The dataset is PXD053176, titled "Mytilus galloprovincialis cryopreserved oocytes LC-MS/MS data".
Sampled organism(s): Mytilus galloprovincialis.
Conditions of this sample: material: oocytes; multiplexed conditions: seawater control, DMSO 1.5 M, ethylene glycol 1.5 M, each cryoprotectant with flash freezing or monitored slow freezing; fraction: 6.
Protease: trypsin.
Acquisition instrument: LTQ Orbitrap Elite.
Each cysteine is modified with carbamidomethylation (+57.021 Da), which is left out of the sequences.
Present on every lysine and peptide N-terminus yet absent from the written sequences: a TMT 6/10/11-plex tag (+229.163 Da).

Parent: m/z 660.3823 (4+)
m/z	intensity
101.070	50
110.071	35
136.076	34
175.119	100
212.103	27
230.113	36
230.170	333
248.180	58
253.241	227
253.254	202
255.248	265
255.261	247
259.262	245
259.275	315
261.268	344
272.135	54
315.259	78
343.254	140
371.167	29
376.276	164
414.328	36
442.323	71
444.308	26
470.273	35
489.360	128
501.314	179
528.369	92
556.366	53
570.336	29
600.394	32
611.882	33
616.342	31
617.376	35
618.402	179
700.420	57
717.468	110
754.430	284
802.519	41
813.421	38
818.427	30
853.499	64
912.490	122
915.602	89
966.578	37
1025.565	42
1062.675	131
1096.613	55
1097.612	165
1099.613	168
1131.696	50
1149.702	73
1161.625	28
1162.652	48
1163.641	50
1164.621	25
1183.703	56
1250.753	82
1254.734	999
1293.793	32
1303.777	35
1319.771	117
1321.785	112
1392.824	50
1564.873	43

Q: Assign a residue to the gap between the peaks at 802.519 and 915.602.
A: Difference 113.083, in line with leucine or isoleucine (L/I) (residue mass 113.084).

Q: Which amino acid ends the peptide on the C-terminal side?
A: Lysine (K)

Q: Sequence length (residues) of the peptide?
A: 18 amino acid residues.

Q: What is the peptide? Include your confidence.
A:
1) KSQIFSTAADGQTQVEIK (0.99)

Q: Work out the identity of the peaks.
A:
m/z 376.28: y1
m/z 489.36: y2
m/z 618.40: y3
m/z 717.47: y4
m/z 802.52: b3
m/z 915.60: b4
m/z 1062.68: b5
m/z 1149.70: b6
m/z 1250.75: b7
m/z 1321.79: b8
m/z 1392.82: b9
m/z 754.43: b10++
m/z 1564.87: b11
m/z 600.39: y3-H2O
m/z 1131.70: b6-H2O
m/z 1303.78: b8-H2O
m/z 1293.79: a8
m/z 101.07: imm. Q
m/z 230.17: intact tag

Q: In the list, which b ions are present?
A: b3, b4, b5, b6, b7, b8, b9, b10 and b11.

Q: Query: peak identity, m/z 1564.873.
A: The ion b11 gives the peak at m/z 1564.873; it corresponds to the first 11 residues (KSQIFSTAADG), charge 1+.

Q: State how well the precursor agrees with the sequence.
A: Calculated m/z: 660.3809; error: +2.1 ppm.